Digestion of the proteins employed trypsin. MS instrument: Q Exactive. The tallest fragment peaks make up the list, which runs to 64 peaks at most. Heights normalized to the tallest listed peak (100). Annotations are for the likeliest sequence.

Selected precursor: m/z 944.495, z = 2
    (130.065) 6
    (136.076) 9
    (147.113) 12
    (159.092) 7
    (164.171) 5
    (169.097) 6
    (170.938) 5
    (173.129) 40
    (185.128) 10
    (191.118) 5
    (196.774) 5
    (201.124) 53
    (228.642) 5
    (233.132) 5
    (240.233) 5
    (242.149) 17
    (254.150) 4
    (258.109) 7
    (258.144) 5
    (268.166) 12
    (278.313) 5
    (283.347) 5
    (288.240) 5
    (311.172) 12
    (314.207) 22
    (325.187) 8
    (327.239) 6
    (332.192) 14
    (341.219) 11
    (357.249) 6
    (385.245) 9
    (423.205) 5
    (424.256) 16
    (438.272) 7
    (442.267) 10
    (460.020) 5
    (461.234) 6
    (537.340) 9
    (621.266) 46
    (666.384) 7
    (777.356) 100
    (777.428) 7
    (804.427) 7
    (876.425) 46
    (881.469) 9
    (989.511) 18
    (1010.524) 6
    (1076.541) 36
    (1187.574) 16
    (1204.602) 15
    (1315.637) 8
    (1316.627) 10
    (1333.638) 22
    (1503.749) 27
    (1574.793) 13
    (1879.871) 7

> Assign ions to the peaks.
147.113 y1
332.192 y3
461.234 y4
621.266 y5
777.356 y7
876.425 y8
989.511 y9
1076.541 y10
1204.602 y11
1333.638 y12
1503.749 y14
1574.793 y15
201.124 b2
314.207 b3
385.245 b4
442.267 b5
258.144 y2-NH3
1187.574 y11-NH3
1315.637 y12-H2O
1316.627 y12-NH3
424.256 b5-H2O
537.340 b6-H2O
666.384 b7-H2O
881.469 b9-H2O
173.129 a2
357.249 a4
185.128 internal IA
242.149 internal IAG
258.109 internal EQ
341.219 internal VIAG

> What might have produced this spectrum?
TVIAGLEQSLVGVC[Carbamidomethyl]EGQK
P(correct): 99%